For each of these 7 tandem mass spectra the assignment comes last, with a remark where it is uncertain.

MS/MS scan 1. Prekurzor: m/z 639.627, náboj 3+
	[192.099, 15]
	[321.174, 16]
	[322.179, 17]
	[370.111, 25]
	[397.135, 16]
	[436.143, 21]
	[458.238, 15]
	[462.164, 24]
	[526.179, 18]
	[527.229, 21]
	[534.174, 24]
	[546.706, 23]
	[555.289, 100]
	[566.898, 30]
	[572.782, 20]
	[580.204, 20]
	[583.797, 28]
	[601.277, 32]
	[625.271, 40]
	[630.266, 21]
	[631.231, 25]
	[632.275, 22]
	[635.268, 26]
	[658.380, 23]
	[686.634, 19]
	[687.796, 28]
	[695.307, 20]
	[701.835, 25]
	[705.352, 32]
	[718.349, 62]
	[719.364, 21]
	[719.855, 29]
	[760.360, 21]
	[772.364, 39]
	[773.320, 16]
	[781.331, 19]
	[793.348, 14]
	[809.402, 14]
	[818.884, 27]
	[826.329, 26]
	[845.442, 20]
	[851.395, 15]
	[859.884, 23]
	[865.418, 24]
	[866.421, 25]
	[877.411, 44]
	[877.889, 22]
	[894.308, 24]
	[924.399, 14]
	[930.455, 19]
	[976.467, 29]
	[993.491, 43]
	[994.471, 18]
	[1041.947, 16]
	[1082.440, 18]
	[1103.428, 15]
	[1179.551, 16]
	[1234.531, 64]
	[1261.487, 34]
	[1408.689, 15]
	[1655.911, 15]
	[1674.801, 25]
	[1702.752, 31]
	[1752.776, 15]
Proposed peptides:
1. YTN[Deamidated]ESTQVQFYPHSSK - 0.75
2. YTNESTQ[Deamidated]VQFYPHSSK - 0.20
The doubt is over which residue is modified.
Protein match: Tektin-4 (Tekt4, Q149S1)
Peak assignments (top candidate):
321.174,y(3)+
458.238,y(4)+
555.289,y(5)+
718.349,y(6)+
865.418,y(7)+
993.491,y(8)+
1408.689,y(12)+
877.411,y(15)++
924.399,b(8)+
976.467,y(8)-NH3+
760.360,y(13)-H2O++
1752.776,b(15)-H2O+
866.421,y(7)+ 13C

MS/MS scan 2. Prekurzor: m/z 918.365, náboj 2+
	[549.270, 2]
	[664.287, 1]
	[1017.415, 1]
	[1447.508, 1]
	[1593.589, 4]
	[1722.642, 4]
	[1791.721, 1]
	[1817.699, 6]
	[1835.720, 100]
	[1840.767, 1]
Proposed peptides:
1. IEC[Carbamidomethyl]ESAETTEDC[Carbamidomethyl]IEK with a sodium ion in place of a proton (+21.982 Da) (unlocalised) - 0.40
2. something unlisted - 0.60
Peak assignments:
549.270,y(4)+
664.287,y(5)+
1017.415,y(8)+
1593.589,y(13)+
1722.642,y(14)+
1447.508,b(12)+
1835.720,prec+

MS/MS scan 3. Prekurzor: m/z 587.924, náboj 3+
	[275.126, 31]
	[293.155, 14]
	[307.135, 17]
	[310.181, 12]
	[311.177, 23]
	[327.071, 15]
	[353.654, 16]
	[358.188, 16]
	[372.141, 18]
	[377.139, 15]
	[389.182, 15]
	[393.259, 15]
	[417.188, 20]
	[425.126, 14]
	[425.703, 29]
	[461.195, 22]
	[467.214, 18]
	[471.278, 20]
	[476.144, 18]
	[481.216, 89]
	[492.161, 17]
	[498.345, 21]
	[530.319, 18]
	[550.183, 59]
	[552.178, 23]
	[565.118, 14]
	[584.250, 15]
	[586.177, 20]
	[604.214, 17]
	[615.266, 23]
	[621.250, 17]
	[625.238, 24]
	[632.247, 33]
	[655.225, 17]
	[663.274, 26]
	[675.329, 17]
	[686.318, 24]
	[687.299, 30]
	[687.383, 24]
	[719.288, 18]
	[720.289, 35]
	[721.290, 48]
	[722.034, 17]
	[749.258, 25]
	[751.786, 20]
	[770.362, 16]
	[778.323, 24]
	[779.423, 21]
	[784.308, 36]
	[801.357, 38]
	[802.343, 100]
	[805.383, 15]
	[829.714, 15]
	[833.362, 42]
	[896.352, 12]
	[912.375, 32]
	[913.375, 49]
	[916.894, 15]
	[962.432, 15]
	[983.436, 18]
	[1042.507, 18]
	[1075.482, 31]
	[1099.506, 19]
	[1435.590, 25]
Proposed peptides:
1. DC[Carbamidomethyl]HHLGIQNN[Deamidated]FDYK - 0.60
2. DC[Carbamidomethyl]HHLGIQN[Deamidated]NFDYK - 0.30
The doubt is over which residue is modified.
Protein match: Deoxynucleoside triphosphate triphosphohydrolase SAMHD1 (Samhd1, Q60710)
Peak assignments (top candidate):
310.181,y(2)+
687.299,y(5)+
801.357,y(6)+
1099.506,y(9)+
675.329,y(11)++
550.183,b(4)+
663.274,b(5)+
720.289,b(6)+
833.362,b(7)+
417.188,b(7)++
481.216,b(8)++
1075.482,b(9)+
293.155,y(2)-NH3+
784.308,y(6)-NH3+
912.375,y(7)-NH3+
1435.590,b(12)-NH3+
805.383,a(7)+

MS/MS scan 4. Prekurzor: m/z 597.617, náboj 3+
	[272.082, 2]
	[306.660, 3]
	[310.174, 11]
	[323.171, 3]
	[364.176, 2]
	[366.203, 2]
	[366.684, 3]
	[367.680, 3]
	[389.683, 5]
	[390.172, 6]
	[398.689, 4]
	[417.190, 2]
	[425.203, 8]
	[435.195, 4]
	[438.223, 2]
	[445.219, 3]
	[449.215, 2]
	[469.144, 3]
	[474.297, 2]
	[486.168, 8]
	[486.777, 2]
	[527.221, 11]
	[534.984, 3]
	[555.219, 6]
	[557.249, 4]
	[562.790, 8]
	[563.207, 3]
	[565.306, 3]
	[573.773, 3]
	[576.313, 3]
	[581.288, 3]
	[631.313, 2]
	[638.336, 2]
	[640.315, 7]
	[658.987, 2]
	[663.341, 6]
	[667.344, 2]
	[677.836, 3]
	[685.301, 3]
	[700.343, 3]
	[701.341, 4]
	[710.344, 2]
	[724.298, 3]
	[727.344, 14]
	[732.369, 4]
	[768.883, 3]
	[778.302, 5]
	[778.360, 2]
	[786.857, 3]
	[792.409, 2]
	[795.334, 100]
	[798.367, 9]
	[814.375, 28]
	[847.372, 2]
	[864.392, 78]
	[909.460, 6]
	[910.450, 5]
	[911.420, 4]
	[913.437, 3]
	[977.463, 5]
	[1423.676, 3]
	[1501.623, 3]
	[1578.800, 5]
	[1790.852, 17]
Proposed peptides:
1. M[Oxidation]LEHLSSLPT[Dehydrated]QMDYK - 0.80
2. something unlisted - 0.20
Peak assignments:
310.174,y(2)+
425.203,y(3)+
864.392,y(7)+
977.463,y(8)+
701.341,y(12)++
390.172,b(3)+
527.221,b(4)+
640.315,b(5)+
727.344,b(6)+
364.176,b(6)++
814.375,b(7)+
847.372,y(7)-NH3+
576.313,b(5)-CH4SO+
663.341,b(6)-CH4SO+
398.689,b(7)-H2O++
909.460,b(8)-H2O+
1790.852,prec+
555.219,int. PT[Dehydrated]QMD

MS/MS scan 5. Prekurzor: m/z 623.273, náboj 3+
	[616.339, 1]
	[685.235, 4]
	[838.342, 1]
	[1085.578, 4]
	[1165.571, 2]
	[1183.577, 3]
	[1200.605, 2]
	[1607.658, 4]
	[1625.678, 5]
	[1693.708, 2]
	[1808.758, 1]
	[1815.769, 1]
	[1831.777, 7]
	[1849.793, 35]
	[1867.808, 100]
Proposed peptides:
1. LEEEEDRGQQLQAER with a calcium ion in place of two protons (+37.947 Da) (unlocalised) - 0.40
2. something unlisted - 0.60
Peak assignments:
616.339,y(5)+
1085.578,y(9)+
1200.605,y(10)+
1625.678,y(13)+
1183.577,y(10)-NH3+
1607.658,y(13)-H2O+
838.342,b(14)-H2O++
1867.808,prec+

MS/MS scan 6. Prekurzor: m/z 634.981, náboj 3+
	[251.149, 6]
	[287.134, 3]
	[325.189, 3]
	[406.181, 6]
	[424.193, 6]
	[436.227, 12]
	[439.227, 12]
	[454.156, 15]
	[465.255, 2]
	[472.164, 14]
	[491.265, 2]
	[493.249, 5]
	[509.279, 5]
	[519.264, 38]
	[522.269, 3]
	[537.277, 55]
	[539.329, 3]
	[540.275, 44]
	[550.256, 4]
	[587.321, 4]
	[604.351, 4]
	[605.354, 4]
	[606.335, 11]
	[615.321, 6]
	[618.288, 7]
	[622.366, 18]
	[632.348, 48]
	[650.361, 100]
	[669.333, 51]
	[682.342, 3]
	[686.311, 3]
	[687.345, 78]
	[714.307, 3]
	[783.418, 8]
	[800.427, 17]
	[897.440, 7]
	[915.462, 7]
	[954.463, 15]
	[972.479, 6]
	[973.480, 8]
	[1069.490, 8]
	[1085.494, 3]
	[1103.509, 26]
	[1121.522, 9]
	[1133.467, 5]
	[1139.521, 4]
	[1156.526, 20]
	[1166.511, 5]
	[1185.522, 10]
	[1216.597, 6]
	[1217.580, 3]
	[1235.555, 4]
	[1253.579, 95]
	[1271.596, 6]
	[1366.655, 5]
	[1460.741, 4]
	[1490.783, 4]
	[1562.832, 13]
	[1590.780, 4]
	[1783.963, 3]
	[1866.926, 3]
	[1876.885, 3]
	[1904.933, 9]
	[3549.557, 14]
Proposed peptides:
1. IHGQTIPSD[Dehydrated]GDIFTYTR - 0.65
2. IHGQTIPSDGD[Dehydrated]IFTYTR - 0.15
3. IHGQTIPS[Dehydrated]DGDIFTYTR - 0.10
The doubt is over which residue is modified.
Protein match: Aldehyde dehydrogenase 1A1 (Aldh1a1, P24549)
Peak assignments (top candidate):
439.227,y(3)+
540.275,y(4)+
687.345,y(5)+
800.427,y(6)+
915.462,y(7)+
972.479,y(8)+
1069.490,y(9)+
1156.526,y(10)+
1253.579,y(11)+
1366.655,y(12)+
251.149,b(2)+
436.227,b(4)+
537.277,b(5)+
650.361,b(6)+
1103.509,b(11)+
1216.597,b(12)+
682.342,b(13)++
522.269,y(4)-H2O+
669.333,y(5)-H2O+
897.440,y(7)-H2O+
954.463,y(8)-H2O+
1235.555,y(11)-H2O+
618.288,y(11)-H2O++
519.264,b(5)-H2O+
632.348,b(6)-H2O+
1085.494,b(11)-H2O+
509.279,a(5)+
622.366,a(6)+
287.134,int. GQT
424.193,int. HGQT
454.156,int. PSD[Dehydrated]GD

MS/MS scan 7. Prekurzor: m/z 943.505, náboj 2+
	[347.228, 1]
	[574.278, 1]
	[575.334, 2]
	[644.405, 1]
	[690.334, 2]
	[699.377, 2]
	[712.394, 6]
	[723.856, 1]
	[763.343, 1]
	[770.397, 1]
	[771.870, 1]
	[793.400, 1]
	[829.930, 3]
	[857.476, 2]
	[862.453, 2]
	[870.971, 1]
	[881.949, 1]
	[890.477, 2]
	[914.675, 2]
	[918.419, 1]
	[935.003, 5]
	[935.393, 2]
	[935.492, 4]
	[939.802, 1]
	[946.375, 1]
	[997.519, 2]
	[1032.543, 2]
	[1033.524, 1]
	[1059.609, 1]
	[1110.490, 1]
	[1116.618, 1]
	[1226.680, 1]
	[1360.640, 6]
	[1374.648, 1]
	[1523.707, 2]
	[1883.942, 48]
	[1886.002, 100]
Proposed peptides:
1. KVITAFNDGLN[Deamidated]HLDSLK - 0.65
2. something unlisted - 0.35
Peak assignments:
347.228,y(3)+
575.334,y(5)+
712.394,y(6)+
997.519,y(9)+
829.930,y(15)++
770.397,b(14)++
935.003,prec-NH3++
1886.002,prec+

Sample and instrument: Origin (species): Mus musculus. Proteolytic enzyme: trypsin. Recorded on timsTOF Pro. Fragment peaks have been charge-reduced to 1+ wherever their charge could be determined.